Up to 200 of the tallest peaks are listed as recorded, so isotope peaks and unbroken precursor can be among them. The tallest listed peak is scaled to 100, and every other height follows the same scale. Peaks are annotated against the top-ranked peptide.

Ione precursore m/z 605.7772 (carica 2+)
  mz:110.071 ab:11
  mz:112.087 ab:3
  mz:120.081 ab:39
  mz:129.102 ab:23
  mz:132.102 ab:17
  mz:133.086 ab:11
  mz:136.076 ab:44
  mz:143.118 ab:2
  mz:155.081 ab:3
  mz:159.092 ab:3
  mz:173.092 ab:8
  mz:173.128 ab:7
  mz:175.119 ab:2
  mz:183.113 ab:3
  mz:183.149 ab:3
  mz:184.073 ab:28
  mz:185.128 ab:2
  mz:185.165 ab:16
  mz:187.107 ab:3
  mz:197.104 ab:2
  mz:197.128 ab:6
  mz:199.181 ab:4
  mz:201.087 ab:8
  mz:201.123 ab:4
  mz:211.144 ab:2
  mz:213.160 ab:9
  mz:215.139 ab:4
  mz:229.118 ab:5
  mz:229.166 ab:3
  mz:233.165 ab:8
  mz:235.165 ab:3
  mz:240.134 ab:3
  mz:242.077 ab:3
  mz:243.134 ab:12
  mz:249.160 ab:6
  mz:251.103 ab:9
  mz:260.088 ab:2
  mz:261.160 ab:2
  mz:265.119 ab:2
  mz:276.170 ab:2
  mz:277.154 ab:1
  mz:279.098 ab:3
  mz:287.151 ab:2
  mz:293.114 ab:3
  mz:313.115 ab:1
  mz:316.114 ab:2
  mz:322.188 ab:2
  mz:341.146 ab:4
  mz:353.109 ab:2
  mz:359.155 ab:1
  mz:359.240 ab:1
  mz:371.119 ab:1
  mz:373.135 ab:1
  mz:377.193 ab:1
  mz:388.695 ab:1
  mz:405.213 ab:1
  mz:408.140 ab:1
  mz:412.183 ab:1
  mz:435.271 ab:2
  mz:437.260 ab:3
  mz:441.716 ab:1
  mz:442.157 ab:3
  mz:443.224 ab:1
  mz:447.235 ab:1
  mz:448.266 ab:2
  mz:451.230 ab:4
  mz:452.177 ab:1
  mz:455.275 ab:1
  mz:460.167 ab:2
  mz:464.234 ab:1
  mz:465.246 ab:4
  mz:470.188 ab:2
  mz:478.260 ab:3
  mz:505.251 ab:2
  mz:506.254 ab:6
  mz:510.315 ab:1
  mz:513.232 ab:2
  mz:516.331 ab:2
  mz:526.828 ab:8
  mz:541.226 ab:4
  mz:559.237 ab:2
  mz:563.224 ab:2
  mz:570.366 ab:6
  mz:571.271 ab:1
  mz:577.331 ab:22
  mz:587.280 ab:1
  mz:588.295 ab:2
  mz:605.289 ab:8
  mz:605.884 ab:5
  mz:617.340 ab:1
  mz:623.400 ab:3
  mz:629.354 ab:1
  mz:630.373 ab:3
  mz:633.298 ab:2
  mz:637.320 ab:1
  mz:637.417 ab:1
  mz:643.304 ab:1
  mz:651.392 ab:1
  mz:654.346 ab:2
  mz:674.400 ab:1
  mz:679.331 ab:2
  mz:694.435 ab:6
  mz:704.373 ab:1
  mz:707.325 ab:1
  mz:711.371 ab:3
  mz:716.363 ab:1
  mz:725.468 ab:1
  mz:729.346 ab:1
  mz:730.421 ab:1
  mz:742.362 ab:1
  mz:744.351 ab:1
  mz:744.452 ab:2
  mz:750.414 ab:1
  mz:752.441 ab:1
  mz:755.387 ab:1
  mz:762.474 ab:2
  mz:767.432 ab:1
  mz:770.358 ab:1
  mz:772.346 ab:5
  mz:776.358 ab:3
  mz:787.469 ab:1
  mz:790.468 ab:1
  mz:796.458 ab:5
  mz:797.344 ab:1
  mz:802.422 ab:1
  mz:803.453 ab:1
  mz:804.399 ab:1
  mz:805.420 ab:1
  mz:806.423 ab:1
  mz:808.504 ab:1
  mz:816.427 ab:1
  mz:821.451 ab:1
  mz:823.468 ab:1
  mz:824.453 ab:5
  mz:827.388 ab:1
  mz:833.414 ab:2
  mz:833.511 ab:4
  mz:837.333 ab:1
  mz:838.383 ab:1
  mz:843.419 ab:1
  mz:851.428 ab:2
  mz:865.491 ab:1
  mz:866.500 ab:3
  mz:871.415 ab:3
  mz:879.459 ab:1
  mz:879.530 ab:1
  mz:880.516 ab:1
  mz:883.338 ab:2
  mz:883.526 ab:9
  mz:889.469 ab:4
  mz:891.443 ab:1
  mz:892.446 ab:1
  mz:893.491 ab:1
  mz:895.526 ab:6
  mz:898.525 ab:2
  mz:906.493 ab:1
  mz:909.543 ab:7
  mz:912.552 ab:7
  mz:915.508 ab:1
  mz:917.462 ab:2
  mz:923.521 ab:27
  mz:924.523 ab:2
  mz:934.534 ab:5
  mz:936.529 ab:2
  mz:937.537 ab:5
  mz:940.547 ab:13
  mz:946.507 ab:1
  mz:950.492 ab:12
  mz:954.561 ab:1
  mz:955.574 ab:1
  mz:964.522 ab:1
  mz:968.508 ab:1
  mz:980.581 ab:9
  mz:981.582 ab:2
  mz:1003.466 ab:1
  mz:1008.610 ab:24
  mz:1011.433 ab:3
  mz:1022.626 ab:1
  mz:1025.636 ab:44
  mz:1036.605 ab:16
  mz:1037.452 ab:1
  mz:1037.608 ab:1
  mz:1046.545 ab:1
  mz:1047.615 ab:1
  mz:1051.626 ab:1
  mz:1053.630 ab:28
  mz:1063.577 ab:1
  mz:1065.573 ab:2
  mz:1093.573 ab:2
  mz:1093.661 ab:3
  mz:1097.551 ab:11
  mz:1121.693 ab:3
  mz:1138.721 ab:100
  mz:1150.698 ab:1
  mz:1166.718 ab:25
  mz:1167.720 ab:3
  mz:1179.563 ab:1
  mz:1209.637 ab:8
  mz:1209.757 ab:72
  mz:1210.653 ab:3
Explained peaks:
132.102	y1
201.087	b2
316.114	b3
373.135	b4
460.167	b5
559.237	b6
243.134	y2-H2O
442.157	b5-H2O
541.226	b6-H2O
173.092	a2
136.076	immonium Y
Proposed sequence: AEDGSVIDYEL
Reliability: medium
Lower-ranked matches: n/a

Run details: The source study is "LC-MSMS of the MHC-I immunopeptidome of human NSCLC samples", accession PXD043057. organism=Homo sapiens. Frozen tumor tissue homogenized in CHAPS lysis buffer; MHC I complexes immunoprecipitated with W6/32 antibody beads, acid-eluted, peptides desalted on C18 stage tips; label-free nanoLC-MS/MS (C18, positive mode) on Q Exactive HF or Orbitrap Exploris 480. The sample: material: lung tumor tissue; clinical group: non-small cell lung carcinoma; extract: MHC class I immunoprecipitation (W6/32), eluted peptides. Protease: none.